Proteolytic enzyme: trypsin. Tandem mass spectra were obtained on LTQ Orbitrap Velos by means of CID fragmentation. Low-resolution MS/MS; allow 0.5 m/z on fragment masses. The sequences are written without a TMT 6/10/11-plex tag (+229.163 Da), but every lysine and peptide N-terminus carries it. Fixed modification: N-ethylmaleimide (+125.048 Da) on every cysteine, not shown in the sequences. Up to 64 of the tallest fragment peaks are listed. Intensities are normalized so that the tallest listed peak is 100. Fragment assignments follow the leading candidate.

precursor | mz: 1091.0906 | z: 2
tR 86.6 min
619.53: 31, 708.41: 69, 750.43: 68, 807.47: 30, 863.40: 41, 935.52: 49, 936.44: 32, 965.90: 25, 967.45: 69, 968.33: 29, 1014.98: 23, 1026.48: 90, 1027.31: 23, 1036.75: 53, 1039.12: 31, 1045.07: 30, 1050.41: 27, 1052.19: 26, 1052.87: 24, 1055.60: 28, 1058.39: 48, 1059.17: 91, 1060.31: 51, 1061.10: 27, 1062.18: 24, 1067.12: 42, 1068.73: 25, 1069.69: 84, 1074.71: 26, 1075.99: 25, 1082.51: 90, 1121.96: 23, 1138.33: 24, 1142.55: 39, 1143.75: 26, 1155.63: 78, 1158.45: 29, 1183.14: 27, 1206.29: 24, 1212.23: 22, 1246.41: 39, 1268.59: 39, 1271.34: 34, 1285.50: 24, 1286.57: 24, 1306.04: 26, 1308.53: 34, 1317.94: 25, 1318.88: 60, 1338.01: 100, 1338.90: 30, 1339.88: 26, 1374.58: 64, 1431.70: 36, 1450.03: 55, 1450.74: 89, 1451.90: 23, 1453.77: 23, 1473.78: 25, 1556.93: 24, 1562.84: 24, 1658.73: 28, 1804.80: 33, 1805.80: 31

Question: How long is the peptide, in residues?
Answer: 15 amino acid residues.

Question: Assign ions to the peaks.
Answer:
708.41,y4
807.47,y5 +V
935.52,y6 +Q
1155.63,y8 +GY
1431.70,y10 +LY
1562.84,y11 +M
1804.80,y14 +GNA
750.43,b5
863.40,b6 +L
1026.48,b7 +Y
1374.58,b10 +GYQ
1473.78,b11 +V
1658.73,b13 +GQ
936.44,y6 iso1
1027.31,b7 iso1

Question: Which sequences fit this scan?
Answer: FGNAMLYGYQVGQFK - 0.99